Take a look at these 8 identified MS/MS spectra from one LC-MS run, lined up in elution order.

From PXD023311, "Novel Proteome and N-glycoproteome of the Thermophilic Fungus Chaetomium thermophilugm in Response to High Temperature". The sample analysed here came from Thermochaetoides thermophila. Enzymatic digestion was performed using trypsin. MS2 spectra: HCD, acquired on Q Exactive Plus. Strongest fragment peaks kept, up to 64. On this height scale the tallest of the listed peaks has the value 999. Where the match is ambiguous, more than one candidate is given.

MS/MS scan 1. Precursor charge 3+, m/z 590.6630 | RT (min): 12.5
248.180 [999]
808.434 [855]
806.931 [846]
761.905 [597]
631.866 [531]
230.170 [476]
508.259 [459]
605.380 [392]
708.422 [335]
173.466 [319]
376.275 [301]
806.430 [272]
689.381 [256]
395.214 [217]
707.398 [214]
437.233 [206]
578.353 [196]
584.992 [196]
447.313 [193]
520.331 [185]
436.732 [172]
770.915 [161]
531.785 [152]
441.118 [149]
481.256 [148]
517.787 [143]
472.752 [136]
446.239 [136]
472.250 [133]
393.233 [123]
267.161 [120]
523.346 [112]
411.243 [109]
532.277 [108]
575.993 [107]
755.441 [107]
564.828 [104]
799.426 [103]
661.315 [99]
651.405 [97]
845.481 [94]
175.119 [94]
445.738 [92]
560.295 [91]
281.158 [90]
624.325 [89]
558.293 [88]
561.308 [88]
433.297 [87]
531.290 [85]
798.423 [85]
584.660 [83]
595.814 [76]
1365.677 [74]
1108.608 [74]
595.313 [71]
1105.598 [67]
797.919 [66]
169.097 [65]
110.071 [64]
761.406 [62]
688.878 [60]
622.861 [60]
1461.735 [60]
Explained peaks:
y1 376.275
y2 447.313
y3 578.353
y4 707.398
b3 561.308
b3++ 281.158
b5++ 395.214
b6++ 445.738
b7++ 481.256
b9++ 595.313
y4-H2O 689.381
b6-H2O++ 436.732
b7-H2O++ 472.250
imm H 110.071
cleaved tag 230.170
b6-H2O++ iso1 437.233
b6++ iso1 446.239
b7-H2O++ iso1 472.752
b9++ iso1 595.814
Peptide call: [TMT6plex]-HGHLDTAVEMAK[TMT6plex] with an M+3 precursor [high, 99%]
Theoretical neutral mass: 1765.9551 Da
Species: Chaetomium thermophilum

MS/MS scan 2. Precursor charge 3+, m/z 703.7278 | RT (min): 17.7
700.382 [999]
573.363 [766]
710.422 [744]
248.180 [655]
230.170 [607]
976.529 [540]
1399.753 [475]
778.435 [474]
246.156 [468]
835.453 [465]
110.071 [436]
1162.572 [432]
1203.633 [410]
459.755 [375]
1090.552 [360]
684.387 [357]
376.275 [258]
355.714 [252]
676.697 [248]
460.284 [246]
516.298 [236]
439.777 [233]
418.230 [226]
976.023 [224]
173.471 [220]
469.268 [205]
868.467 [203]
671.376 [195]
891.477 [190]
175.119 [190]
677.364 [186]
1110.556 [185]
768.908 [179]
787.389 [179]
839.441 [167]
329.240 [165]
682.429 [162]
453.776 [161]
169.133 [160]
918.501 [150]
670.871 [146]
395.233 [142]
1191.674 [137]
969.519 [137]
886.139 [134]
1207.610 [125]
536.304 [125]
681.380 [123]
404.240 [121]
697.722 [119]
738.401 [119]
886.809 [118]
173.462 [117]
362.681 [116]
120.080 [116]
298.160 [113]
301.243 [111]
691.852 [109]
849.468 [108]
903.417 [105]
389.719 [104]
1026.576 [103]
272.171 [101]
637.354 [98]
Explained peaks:
y1 175.119
y2 272.171
y4++ 395.233
y5 918.501
y5++ 459.755
y7 1090.552
y8 1203.633
y10 1399.753
y10++ 700.382
y11++ 768.908
b1 329.240
b2 460.284
b3 573.363
b4 710.422
b4++ 355.714
b5++ 404.240
b6++ 453.776
b9 1191.674
a1 301.243
a4 682.429
parent-H2O+++ 697.722
imm H 110.071
cleaved tag 230.170
Peptide call: [TMT6plex]-VMLHPVLGDEC[Carbamidomethyl]K[TMT6plex]PR [high, 99%]
Theoretical neutral mass: 2108.1640 Da
Precursor error: -1.2 ppm
Species: Chaetomium thermophilum

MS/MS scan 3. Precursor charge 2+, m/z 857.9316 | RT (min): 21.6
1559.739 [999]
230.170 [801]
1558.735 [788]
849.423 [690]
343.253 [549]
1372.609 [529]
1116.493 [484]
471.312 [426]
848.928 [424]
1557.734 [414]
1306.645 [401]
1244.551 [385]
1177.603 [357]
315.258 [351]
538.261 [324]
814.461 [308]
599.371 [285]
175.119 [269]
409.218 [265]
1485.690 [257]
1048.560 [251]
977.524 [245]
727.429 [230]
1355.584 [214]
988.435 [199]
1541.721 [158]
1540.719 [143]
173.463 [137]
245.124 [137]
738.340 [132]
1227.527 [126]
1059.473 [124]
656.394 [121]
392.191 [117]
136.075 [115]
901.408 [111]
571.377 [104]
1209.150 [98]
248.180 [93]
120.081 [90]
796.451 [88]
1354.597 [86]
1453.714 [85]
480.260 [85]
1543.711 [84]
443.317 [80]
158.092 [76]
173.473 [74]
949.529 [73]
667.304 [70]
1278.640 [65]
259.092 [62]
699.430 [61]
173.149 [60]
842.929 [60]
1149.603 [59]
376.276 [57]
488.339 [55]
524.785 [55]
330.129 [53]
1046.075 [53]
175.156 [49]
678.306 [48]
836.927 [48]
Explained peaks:
y1 175.119
y3 409.218
y4 538.261
y5 667.304
y6 738.340
y7 901.408
y8 988.435
y9 1059.473
y10 1116.493
y11 1244.551
y12 1372.609
b1 343.253
b2 471.312
b3 599.371
b4 656.394
b5 727.429
b6 814.461
b7 977.524
b8 1048.560
b9 1177.603
b10 1306.645
b11 1453.714
y1-NH3 158.092
y2-NH3 245.124
y3-NH3 392.191
y11-NH3 1227.527
y12-H2O 1354.597
y12-NH3 1355.584
b6-H2O 796.451
a1 315.258
a2 443.317
a3 571.377
a5 699.430
a7 949.529
a9 1149.603
parent-H2O++ 848.928
parent-NH3++ 849.423
internal-EQ[Deamidated] 259.092
internal-AEQ[Deamidated] 330.129
imm F 120.081
imm Y 136.075
cleaved tag 230.170
Peptide call: [TMT6plex]-LQQGASYAEQ[Deamidated]FSR [high, 99%]
Theoretical neutral mass: 1713.8525 Da
Precursor error: -2.2 ppm
Species: Chaetomium thermophilum

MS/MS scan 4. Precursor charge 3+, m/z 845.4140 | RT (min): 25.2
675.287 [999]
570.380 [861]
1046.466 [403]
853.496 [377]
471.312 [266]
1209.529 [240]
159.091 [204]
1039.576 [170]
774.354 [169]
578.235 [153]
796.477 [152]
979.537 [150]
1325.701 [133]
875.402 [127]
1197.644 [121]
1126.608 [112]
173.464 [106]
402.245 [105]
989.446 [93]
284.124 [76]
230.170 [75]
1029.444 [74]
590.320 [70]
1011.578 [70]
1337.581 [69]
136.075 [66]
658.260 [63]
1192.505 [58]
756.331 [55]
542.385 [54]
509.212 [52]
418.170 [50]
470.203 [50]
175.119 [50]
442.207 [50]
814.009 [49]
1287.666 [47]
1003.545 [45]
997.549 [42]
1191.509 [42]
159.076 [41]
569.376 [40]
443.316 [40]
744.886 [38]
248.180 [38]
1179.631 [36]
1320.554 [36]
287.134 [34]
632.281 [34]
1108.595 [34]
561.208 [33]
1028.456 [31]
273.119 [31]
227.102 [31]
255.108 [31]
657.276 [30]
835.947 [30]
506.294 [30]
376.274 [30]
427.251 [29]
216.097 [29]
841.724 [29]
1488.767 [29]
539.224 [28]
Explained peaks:
y1 175.119
y4 509.212
y4++ 255.108
y5 578.235
y6 675.287
y7 774.354
y8 875.402
y9 989.446
y10 1046.466
y11 1209.529
y12 1337.581
b3 471.312
b4 570.380
b6 796.477
b7 853.496
b8 1039.576
b9 1126.608
b10 1197.644
b11 1325.701
b12 1488.767
y5-NH3 561.208
y6-H2O 657.276
y6-NH3 658.260
y10-H2O 1028.456
y10-NH3 1029.444
y11-H2O 1191.509
y11-NH3 1192.505
y12-NH3 1320.554
b9-H2O 1108.595
b10-H2O 1179.631
a3 443.316
a4 542.385
a8 1011.578
internal-SA 159.076
internal-NT 216.097
internal-PE 227.102
internal-GNT 273.119
internal-PEG 284.124
internal-SAQ 287.134
internal-PEGW 470.203
imm Y 136.075
imm W 159.091
cleaved tag 230.170
Peptide call: [TMT6plex]-AGIVPEGWSAQYGNTVPS[Dehydrated]SC[Carbamidomethyl]SR [fairly high, 85%]
Theoretical neutral mass: 2533.2223 Da
Precursor error: -0.8 ppm
Species: Chaetomium thermophilum

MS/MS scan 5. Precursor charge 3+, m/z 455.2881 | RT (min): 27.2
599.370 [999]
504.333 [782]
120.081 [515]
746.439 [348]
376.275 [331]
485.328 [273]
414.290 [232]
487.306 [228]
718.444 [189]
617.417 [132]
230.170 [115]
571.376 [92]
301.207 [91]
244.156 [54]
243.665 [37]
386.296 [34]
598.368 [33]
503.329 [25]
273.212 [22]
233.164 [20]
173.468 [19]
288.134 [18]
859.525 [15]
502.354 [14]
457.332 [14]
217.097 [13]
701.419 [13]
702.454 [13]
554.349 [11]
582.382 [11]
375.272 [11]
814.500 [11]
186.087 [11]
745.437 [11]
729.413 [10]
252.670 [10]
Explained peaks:
y1 376.275
y2 504.333
y2++ 252.670
y3 617.417
b1 301.207
b2 414.290
b3 485.328
b4 599.370
b5 746.439
b6 859.525
y2-NH3 487.306
y2-NH3++ 244.156
b5-NH3 729.413
a1 273.212
a2 386.296
a3 457.332
a4 571.376
a5 718.444
internal-AN 186.087
imm F 120.081
cleaved tag 230.170
Peptide call: [TMT6plex]-AIANFLQK[TMT6plex] with an M+1 precursor [high, 99%]
Theoretical neutral mass: 1361.8437 Da
Species: Chaetomium thermophilum

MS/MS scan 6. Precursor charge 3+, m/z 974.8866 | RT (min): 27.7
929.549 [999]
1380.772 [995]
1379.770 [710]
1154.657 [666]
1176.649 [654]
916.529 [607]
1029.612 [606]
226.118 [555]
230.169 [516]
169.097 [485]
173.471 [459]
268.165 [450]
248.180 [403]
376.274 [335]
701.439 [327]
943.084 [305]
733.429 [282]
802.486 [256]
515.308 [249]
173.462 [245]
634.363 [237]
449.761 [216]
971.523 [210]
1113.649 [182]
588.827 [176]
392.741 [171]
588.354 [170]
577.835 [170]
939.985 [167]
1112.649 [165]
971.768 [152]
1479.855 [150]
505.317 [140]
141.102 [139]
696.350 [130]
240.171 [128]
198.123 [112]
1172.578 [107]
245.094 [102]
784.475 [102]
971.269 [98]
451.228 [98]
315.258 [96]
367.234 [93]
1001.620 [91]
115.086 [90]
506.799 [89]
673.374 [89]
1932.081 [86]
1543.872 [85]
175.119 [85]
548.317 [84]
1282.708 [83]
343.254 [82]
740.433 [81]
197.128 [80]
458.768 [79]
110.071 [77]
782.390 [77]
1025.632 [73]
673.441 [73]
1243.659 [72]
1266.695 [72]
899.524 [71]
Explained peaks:
y1 376.274
y2 505.317
y3 634.363
y4 733.429
y6 929.549
y8 1154.657
y8++ 577.835
y9 1282.708
y10 1379.770
b1 343.254
b4 588.354
b5 701.439
b6 802.486
b7 916.529
b8 1029.612
b9 1176.649
b6-H2O 784.475
b9-CH4SO 1112.649
a1 315.258
a5 673.441
a8 1001.620
internal-PA-CO 141.102
internal-PA 169.097
internal-VP 197.128
internal-PQ-CO 198.123
internal-PQ 226.118
internal-M[Oxidation]P 245.094
internal-PAV 268.165
internal-PAVV 367.234
internal-PQPQ 451.228
cleaved tag 230.169
b9-CH4SO iso1 1113.649
y10 iso1 1380.772
Peptide call: [TMT6plex]-IASSITNLM[Oxidation]PAVVPQPQPVVEEK[TMT6plex] with an M+1 precursor [high, 99%]
Theoretical neutral mass: 2920.6349 Da
Species: Chaetomium thermophilum

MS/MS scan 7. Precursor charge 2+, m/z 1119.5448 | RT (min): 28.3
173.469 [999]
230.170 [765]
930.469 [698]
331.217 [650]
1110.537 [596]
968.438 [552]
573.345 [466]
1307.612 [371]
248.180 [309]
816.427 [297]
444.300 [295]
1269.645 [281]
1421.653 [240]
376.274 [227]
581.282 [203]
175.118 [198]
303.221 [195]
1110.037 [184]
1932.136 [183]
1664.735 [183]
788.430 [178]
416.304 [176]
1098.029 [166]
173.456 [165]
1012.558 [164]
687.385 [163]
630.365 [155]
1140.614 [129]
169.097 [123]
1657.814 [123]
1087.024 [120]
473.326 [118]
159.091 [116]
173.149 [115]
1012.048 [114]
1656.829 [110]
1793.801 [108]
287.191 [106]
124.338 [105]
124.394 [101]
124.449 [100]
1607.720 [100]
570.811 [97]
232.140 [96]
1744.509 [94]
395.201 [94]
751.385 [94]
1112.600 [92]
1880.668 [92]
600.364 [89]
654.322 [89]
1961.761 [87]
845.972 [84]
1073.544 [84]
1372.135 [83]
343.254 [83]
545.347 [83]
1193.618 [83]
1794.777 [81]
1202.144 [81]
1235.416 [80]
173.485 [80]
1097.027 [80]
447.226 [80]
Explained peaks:
y1 175.118
y2 232.140
y3 395.201
y4 581.282
y6 751.385
y8 968.438
y11 1307.612
y12 1421.653
y14 1607.720
y15 1664.735
y16 1793.801
b1 331.217
b2 444.300
b3 573.345
b4 630.365
b5 687.385
b6 816.427
b7 930.469
b9 1140.614
b10 1269.645
a1 303.221
a2 416.304
a3 545.347
a6 788.430
parent-H2O++ 1110.037
parent-NH3++ 1110.537
imm W 159.091
cleaved tag 230.170
Peptide call: [TMT6plex]-TIEGGENPLEGC[Carbamidomethyl]GIWYGR with an M+1 precursor [high, 99%]
Theoretical neutral mass: 2236.0786 Da
Species: Chaetomium thermophilum

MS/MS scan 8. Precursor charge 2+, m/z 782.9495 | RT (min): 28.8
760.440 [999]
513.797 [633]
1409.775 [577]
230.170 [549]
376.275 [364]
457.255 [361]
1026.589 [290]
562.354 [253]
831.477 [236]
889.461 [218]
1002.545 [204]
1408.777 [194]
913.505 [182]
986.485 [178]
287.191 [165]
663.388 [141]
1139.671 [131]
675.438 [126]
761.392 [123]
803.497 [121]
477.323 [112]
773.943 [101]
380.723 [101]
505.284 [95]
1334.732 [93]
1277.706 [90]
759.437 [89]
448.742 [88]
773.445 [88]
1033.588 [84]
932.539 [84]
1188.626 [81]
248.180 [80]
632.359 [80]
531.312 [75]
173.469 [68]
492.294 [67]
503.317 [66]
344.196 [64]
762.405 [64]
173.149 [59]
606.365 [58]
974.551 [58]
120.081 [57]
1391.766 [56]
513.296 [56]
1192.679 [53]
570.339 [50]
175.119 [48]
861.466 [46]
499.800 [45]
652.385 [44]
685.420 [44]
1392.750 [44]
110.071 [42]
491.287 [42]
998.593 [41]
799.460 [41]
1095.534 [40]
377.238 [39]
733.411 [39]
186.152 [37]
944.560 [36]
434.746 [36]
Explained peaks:
y1 376.275
y2 562.354
y3 675.438
y4 803.497
y5 932.539
y6 1033.588
y8 1277.706
b1 287.191
b3 531.312
b4 632.359
b6 889.461
b7 1002.545
b8 1188.626
b3-H2O 513.296
a3 503.317
a6 861.466
a7 974.551
parent-H2O++ 773.445
parent-NH3++ 773.943
imm F 120.081
cleaved tag 230.170
Peptide call: [TMT6plex]-GPFTEQLWK[TMT6plex] with an M+1 precursor [high, 99%]
Theoretical neutral mass: 1562.8863 Da
Species: Chaetomium thermophilum